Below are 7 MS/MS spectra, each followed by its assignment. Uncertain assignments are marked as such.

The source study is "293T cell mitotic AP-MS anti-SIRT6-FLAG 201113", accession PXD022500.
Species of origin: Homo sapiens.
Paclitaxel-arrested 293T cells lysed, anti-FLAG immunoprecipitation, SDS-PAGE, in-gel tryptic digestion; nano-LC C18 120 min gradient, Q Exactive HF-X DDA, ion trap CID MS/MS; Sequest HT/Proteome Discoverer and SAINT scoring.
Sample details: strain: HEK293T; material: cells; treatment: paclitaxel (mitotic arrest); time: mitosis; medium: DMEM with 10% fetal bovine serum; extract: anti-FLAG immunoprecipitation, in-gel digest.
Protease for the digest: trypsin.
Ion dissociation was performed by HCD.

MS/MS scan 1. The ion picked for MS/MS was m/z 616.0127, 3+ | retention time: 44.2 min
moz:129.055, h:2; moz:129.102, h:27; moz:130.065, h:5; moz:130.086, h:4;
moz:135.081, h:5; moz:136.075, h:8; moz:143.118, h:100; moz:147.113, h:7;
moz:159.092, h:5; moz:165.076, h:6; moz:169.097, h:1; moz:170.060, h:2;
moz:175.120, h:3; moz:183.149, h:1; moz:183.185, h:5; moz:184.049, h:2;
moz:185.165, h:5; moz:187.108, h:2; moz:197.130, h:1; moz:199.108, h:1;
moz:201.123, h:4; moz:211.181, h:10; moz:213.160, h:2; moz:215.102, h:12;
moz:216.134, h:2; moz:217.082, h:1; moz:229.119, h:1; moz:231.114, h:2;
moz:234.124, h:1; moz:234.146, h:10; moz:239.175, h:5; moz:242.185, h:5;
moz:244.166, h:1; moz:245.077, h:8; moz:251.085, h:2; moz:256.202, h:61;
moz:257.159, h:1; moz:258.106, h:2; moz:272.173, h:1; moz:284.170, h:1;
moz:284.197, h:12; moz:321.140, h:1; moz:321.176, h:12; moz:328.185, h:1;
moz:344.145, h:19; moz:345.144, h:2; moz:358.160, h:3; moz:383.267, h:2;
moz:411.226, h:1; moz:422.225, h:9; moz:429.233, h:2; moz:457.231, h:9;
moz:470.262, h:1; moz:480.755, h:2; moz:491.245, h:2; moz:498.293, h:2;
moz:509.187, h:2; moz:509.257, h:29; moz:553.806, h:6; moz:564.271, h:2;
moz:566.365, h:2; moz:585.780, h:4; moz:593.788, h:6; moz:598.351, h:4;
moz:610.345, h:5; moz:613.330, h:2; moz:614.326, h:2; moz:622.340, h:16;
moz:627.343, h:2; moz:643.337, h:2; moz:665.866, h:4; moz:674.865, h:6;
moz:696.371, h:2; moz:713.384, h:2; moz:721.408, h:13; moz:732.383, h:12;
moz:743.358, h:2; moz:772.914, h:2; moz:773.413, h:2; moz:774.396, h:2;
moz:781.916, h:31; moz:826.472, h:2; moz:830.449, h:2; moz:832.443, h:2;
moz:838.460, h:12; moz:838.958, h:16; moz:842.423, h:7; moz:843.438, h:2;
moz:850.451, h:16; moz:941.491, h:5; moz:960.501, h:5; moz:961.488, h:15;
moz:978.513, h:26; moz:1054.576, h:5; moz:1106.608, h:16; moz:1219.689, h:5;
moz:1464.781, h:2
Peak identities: 143.118 is a1 | 256.202 is a2 | 781.916 is y14++ | 509.257 is y5 | 129.102 is y1-H2O | 978.513 is y9 | 344.145 is int(VDE) | 622.340 is y6 | 850.451 is y8 | 1106.608 is y10 | 838.958 is y15++ 13C | 961.488 is y9-NH3 | 721.408 is y7 | 284.197 is b2 | 732.383 is y13++ | 215.102 is int(VD) | 838.460 is y15++ | 321.176 is y3 | 234.146 is y2 | 422.225 is y4 | 457.231 is int(IVDE) | 245.077 is int(DE) | 147.113 is y1 | 553.806 is y10++ | 674.865 is y12++ | 185.165 is int(IV-CO) | 242.185 is int(LK) | 610.345 is y11++ | 960.501 is y9-H2O | 1219.689 is y11 | 201.123 is int(IS) | 665.866 is y12-H2O++ | 130.086 is y1-NH3 | 358.160 is int(DEL) | 773.413 is y14-H2O++ 13C | 480.755 is y9-H2O++ | 832.443 is y8-H2O | 213.160 is int(IV) | 187.108 is int(VD-CO) | 429.233 is int(EVIS) | 498.293 is b4 | 258.106 is int(QE) | 216.134 is y2-H2O | 772.914 is y14-H2O++ | 491.245 is y5-H2O | 383.267 is b3 | 229.119 is int(EV) | 470.262 is int(QEVI) | 257.159 is int(KQ) | 328.185 is int(IVD) | 217.082 is int(DE-CO)
Suggested sequence: (cam)-IIVDELKQEVISTSSK
Match confidence: 0.85
Formula: C80H140N20O29; Monoisotopic mass: 1845.0095 Da; Source protein: Small ribosomal subunit protein RACK1 (RACK1, P63244); Species: Homo sapiens

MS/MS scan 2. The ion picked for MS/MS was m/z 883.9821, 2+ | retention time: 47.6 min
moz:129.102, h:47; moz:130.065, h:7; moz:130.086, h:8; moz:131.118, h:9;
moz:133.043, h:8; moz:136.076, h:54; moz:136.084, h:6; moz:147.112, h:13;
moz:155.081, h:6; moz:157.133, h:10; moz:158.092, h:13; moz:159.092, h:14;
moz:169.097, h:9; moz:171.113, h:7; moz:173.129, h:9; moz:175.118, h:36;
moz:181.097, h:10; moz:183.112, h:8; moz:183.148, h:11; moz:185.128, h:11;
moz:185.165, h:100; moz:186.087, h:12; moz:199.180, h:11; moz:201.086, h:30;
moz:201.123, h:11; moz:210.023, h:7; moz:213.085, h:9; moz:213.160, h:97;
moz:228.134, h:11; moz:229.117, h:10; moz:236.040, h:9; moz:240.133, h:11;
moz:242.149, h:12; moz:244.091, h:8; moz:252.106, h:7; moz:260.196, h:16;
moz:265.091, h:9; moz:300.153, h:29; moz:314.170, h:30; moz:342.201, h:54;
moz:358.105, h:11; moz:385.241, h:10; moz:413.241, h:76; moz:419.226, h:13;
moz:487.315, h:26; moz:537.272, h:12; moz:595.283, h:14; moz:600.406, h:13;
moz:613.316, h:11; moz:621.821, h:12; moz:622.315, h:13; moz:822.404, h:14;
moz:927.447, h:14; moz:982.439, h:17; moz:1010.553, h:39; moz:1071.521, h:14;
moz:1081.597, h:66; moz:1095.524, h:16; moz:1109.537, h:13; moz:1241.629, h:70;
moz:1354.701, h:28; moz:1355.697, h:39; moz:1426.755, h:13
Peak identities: 185.165 is a2 | 213.160 is b2 | 413.241 is b4 | 1241.629 is y10 | 1081.597 is y9 | 342.201 is b3 | 129.102 is y1-H2O | 1355.697 is y11 13C | 1010.553 is y8 | 314.170 is int(EAL) | 201.086 is int(EA) | 300.153 is int(VEA) | 1354.701 is y11 | 260.196 is y2 | 147.112 is y1 | 600.406 is y5 | 242.149 is int(QI) | 201.123 is int(VE-CO) | 228.134 is int(IN) | 185.128 is int(AL) | 385.241 is a4 | 157.133 is int(AL-CO) | 229.117 is int(VE) | 130.086 is y1-NH3 | 133.043 is immonium C(cam)
Suggested sequence: LVEALC(cam)AEH(ox)QINLIK
Match confidence: 0.70

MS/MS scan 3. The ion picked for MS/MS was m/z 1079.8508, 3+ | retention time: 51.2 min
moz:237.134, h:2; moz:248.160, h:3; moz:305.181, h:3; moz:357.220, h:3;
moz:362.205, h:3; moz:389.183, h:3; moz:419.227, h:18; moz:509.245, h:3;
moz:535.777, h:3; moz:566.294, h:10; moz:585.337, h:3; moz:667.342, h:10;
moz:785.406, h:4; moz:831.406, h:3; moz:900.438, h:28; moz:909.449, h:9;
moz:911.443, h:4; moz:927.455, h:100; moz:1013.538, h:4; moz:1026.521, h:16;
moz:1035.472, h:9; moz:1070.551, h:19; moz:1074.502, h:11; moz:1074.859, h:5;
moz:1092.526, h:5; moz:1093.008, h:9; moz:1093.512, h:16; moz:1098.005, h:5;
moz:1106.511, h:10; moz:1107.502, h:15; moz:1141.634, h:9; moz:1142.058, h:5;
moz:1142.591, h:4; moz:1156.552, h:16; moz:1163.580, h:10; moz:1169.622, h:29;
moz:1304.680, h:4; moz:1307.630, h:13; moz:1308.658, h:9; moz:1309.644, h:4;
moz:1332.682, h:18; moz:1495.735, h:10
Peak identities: 927.455 is y9 | 900.438 is b8 | 419.227 is y5 | 667.342 is y7 | 566.294 is y6 | 909.449 is y9-H2O | 785.406 is b7 | 362.205 is y4 | 585.337 is b5 | 248.160 is y2 | 305.181 is y3 | 357.220 is b3
Suggested sequence: ISRVEAEDVGVYYC(cam)AN(deam)LQELPYTFGGGTK
Match confidence: 0.65
Next best: ISRVEAEDVGVYYC(cam)ANLQ(deam)ELPYTFGGGTK 0.15; ISRVEAEDVGVYYC(cam)ANLQELPYTFGGGTK picked at isotope +1 0.05

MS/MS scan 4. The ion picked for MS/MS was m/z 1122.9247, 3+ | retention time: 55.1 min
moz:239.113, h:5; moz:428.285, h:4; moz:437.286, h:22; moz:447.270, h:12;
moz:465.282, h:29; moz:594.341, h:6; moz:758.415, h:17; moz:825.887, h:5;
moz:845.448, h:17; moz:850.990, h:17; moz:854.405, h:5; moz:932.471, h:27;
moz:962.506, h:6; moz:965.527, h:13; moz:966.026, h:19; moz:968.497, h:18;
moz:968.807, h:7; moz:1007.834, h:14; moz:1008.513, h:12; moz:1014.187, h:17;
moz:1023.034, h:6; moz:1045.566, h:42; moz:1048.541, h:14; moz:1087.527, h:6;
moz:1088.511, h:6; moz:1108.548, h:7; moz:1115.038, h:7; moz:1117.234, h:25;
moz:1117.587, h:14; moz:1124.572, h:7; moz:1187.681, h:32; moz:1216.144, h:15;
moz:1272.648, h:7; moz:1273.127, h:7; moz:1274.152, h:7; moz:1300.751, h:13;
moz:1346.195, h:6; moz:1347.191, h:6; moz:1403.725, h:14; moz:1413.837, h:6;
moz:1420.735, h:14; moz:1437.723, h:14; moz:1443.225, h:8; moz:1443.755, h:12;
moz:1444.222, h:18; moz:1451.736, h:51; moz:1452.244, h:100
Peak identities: 1452.244 is y26++ 13C | 1451.736 is y26++ | 1045.566 is y10 | 465.282 is b4 | 932.471 is y9 | 1117.234 is prec-NH3+++ | 437.286 is a4 | 966.026 is y17++ 13C | 850.990 is y15++ | 845.448 is y8 | 758.415 is y7 | 1437.723 is b13 | 965.527 is y17++ | 447.270 is b4-H2O | 1443.225 is y26-NH3++ | 1272.648 is y23++ | 1108.548 is b10 | 1346.195 is y24++ | 1023.034 is y18++ | 239.113 is int(TH)
Suggested sequence: IITHPNFNGNTLDNDIM(cam)LIKLSSPATLNSR
Match confidence: 0.20
Next best: IITHPNFNGNTLDNDIMLIK(cam)LSSPATLNSR 0.20

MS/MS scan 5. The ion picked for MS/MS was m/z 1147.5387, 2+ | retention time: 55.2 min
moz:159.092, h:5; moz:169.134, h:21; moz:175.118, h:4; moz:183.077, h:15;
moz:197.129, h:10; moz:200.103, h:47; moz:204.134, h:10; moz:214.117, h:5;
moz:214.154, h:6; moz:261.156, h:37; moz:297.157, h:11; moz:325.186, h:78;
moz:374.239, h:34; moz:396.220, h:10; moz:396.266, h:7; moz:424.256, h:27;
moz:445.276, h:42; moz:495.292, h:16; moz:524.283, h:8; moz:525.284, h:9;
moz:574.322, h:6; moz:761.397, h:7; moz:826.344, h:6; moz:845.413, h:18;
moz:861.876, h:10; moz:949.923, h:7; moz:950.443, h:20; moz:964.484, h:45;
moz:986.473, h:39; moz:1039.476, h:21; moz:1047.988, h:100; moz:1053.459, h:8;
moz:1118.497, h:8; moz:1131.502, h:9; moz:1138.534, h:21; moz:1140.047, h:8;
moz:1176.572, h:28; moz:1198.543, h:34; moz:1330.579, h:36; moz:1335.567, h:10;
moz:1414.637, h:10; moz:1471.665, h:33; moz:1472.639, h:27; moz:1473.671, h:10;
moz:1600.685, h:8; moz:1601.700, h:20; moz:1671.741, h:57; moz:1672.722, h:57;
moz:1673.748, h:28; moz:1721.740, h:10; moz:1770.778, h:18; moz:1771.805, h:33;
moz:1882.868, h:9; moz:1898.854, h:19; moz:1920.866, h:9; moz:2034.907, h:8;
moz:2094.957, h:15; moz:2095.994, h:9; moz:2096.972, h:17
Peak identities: 1047.988 is y20++ | 325.186 is int(QPV) | 1671.741 is y16 | 200.103 is b2 | 964.484 is y9 | 445.276 is y5 | 261.156 is y3 | 1330.579 is b13 | 1198.543 is b12-NH3 | 374.239 is y4 | 1471.665 is y14 | 1176.572 is y11 | 424.256 is int(PVQV) | 1039.476 is y20-NH3++ | 169.134 is int(PV-CO) | 1138.534 is prec-H2O++ | 950.443 is b10-NH3 | 1898.854 is y18 | 1770.778 is y17 | 495.292 is int(PVQVA) | 2094.957 is y20 | 183.077 is b2-NH3 | 297.157 is b3 | 204.134 is y2 | 1414.637 is y13 | 396.220 is b4 | 197.129 is int(PV) | 1920.866 is b18 | 1600.685 is y15 | 524.283 is b5 | 1118.497 is b11 | 949.923 is y18++ | 574.322 is y6 | 159.092 is immonium W
Suggested sequence: AQPVQVAEGSEPDGFWEALGGK plus a sodium ion in place of a proton (+21.982 Da), site not determined
Match confidence: 0.90
Source protein: Gelsolin (GSN, P06396); Species: Homo sapiens

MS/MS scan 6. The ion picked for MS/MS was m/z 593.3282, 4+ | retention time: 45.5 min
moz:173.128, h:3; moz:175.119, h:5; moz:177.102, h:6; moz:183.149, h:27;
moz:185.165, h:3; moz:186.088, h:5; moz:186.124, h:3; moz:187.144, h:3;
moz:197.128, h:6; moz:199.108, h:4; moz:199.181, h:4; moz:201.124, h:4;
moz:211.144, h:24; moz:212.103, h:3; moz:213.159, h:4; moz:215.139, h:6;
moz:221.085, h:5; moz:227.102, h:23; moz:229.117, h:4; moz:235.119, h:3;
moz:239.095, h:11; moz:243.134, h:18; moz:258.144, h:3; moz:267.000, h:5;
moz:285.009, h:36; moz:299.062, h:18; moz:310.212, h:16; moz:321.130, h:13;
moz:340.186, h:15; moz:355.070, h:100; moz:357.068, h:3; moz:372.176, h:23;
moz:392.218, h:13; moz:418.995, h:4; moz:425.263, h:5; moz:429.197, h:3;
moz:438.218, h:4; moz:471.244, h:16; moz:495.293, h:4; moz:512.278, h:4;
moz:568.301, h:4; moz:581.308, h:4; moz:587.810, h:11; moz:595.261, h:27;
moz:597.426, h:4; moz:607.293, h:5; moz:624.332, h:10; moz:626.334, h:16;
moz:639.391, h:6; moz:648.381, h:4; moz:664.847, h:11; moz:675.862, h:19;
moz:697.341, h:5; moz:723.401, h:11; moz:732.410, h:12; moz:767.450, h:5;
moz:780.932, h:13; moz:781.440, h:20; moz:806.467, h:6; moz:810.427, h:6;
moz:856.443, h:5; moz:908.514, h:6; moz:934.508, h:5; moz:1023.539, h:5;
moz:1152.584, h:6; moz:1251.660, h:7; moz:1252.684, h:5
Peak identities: 372.176 is b3 | 781.440 is y13++ 13C | 675.862 is y11++ | 243.134 is b2 | 310.212 is int(PLV) | 626.334 is y10++ | 471.244 is b4 | 340.186 is int(PEL) | 780.932 is y13++ | 732.410 is y12++ | 723.401 is y6 | 624.332 is y5 | 1251.660 is y10 | 1152.584 is y9 | 810.427 is b7 | 215.139 is a2 | 908.514 is y7 | 697.341 is b6 | 1023.539 is y8 | 495.293 is y4 | 568.301 is b5 | 512.278 is y8++
Suggested sequence: IEEVPELPLVVEDK(cam)VEGYKK
Match confidence: 0.70

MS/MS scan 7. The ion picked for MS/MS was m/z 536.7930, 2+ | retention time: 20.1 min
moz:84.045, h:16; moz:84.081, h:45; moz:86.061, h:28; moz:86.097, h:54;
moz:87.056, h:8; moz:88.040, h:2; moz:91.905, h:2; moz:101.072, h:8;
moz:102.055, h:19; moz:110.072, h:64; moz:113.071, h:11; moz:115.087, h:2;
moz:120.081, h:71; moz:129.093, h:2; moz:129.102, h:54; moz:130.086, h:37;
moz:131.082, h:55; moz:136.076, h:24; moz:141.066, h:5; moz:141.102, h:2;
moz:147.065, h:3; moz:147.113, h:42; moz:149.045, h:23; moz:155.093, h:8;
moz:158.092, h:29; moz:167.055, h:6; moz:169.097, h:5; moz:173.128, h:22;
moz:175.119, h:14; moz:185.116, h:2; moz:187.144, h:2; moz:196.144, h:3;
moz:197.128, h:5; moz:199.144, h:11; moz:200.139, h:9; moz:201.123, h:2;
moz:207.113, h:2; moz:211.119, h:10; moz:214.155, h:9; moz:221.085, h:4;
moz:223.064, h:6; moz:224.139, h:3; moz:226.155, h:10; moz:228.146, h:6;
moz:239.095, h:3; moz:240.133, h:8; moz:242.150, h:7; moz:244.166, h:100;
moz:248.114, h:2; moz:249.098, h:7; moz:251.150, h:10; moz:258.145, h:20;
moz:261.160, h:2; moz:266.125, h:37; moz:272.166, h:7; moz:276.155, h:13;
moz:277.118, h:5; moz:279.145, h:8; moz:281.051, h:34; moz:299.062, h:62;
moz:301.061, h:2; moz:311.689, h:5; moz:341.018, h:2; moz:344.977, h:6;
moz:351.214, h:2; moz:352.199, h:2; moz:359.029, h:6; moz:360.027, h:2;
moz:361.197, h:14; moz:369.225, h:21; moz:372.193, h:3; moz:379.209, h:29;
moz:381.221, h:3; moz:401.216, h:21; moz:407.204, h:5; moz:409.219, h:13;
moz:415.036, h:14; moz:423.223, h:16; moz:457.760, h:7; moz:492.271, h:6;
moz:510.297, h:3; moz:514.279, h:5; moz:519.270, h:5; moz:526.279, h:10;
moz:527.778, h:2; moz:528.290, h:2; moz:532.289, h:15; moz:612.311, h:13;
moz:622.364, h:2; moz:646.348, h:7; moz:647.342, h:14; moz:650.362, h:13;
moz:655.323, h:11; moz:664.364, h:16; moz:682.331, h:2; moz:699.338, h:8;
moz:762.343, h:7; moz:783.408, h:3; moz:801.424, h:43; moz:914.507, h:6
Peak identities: 244.166 is a2 | 120.081 is immonium F | 110.072 is immonium H | 131.082 is a1 | 86.097 is immonium L/I | 129.102 is y1-H2O | 84.081 is immonium K-NH3 | 801.424 is y6 | 147.113 is y1 | 266.125 is int(HQ) | 130.086 is y1-NH3 | 379.209 is int(LHQ) | 401.216 is y6++ | 258.145 is y2-H2O | 102.055 is immonium E | 84.045 is immonium E-H2O | 423.223 is y3 | 664.364 is y5 | 647.342 is y5-NH3 | 409.219 is b3 | 276.155 is y2 | 650.362 is b5 | 526.279 is int(HQIF) | 251.150 is int(LH) | 214.155 is int(QI-CO) | 101.072 is immonium Q | 457.760 is y7++ | 242.150 is int(QI) | 914.507 is y7 | 277.118 is int(FE) | 519.270 is b4-H2O | 381.221 is a3 | 783.408 is y6-H2O | 261.160 is int(IF) | 622.364 is a5
Suggested sequence: (cam)-TLHQIFEK
Match confidence: 0.85
Formula: C49H77N13O14; Monoisotopic mass: 1071.5713 Da; Source protein: Kinesin-like protein KIF11 (KIF11, P52732); Species: Homo sapiens